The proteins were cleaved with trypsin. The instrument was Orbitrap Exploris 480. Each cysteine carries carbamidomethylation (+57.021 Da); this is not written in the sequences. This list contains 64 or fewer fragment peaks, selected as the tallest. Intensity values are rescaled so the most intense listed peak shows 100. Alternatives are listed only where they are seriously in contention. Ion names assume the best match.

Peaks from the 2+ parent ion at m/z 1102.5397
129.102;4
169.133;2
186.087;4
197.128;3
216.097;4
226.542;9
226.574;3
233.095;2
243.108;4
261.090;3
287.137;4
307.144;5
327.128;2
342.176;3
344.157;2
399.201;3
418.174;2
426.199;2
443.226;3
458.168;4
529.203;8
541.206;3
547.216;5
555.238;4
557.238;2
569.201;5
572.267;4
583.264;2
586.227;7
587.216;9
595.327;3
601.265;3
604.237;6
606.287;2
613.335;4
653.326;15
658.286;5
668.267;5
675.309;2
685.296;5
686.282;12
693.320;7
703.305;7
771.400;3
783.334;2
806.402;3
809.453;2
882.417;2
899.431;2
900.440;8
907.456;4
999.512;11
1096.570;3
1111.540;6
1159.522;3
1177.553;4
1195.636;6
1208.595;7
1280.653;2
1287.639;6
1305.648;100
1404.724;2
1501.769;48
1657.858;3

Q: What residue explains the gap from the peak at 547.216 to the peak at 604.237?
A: A residue mass of 57.021, that of glycine (G), matches the observed gap of 57.021.

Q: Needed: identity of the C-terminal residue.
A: Lysine, K.

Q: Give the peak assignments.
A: {"129.10": "y1-18", "169.13": "int. VP-28", "186.09": "int. NA", "197.13": "int. VP", "216.10": "int. TN", "233.10": "a2", "243.11": "int. NAG", "261.09": "b2", "287.14": "int. TNA", "307.14": "y2", "342.18": "int. NAGV", "344.16": "int. TNAG", "399.20": "int. PPGF", "418.17": "int. MTNA", "458.17": "b4-18", "529.20": "b5-18", "547.22": "b5", "586.23": "b6-18", "587.22": "b6-17", "604.24": "b6", "606.29": "y5", "613.34": "int. PPGFTI", "653.33": "y12^2", "675.31": "y6-18", "685.30": "b7-18", "686.28": "b7-17", "693.32": "y6", "703.31": "b7", "783.33": "b8-17", "806.40": "y7", "899.43": "b9", "907.46": "y8", "1111.54": "y10", "1208.60": "y11", "1287.64": "y12-18", "1305.65": "y12", "1404.72": "y13", "1501.77": "y14", "1657.86": "y16"}

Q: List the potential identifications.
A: EMTNAGVPVPPGFTISAEVCK (99%)

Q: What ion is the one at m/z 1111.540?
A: The ion y10 gives the peak at m/z 1111.540; it corresponds to the last 10 residues (GFTISAEVCK), charge 1+.

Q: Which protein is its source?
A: Pyruvate, phosphate dikinase (Ferpe_0884, H9UBV4), residues 33 to 53.

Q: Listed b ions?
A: b2, b5, b6, b7 and b9.